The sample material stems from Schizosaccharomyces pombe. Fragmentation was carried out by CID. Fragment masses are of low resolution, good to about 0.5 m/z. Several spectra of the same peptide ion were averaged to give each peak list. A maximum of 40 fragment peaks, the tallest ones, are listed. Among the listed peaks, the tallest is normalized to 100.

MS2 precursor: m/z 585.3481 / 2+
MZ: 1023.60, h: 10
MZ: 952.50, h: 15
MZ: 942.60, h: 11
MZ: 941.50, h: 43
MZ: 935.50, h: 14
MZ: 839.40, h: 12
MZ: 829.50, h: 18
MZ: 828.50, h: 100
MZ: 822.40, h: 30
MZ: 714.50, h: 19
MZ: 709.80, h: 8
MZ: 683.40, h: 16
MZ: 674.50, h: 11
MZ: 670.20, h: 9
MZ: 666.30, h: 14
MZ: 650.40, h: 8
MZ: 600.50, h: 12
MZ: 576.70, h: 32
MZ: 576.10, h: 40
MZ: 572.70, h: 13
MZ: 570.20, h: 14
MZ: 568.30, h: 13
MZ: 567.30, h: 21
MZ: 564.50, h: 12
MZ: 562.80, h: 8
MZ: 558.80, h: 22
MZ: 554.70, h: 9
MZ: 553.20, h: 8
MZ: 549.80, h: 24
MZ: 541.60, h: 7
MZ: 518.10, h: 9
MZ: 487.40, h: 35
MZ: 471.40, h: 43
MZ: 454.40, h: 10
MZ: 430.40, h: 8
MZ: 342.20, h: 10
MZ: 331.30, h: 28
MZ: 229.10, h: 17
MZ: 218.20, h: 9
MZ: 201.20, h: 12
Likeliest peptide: DLINNLGVIAK 0.99
Molecular formula: C52H92N14O16
Monoisotopic mass: 1168.6816 Da
Backbone bonds with an ion: 9 of 10
From protein: Heat shock protein 90 homolog (swo1, P41887)
Residues: 89-99
Annotation: y2 218.20; y3 331.30; y4 430.40; y5 487.40; y6 600.50; y7 714.50; y8 828.50; y9 941.50; y9(2+) 471.40; b2 229.10; b3 342.20; b5 570.20; b6 683.40; b8 839.40; b9 952.50; b10 1023.60; b5-NH3 553.20; b6-NH3 666.30; b8-NH3 822.40; b9-NH3 935.50; a2 or y2-NH3 201.20; parent-H2O(2+) 576.10; y8 M+1 829.50; y9 M+1 942.60